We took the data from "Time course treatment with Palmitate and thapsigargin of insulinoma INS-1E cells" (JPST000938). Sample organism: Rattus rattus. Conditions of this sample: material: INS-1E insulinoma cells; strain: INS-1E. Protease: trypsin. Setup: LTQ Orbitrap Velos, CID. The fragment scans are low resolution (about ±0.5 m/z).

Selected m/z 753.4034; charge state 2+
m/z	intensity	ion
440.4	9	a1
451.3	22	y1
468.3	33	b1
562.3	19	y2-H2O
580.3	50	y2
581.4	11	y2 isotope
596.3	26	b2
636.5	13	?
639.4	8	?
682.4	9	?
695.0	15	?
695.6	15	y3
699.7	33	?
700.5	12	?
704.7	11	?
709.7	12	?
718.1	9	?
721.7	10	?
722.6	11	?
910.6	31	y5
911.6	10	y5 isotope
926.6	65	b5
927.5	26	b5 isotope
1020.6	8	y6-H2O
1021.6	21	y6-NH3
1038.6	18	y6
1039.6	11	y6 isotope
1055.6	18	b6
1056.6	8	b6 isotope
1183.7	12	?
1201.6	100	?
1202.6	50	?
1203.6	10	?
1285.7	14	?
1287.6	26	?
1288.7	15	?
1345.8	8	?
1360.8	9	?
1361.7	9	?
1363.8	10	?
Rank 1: [iTRAQ8plex]-YQSQDEK[iTRAQ8plex]
Confidence: 98%
Elemental formula: C51[13C]14H104N16[15N]2O22; Precursor mass error: -4.0 ppm; Share of listed intensity explained: 50%; Cleavages seen: 5 of 6; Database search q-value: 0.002; From protein: Torsin-1A-interacting protein 1 (Tor1aip1, Q5PQX1); Neutral mass: 1504.792 Da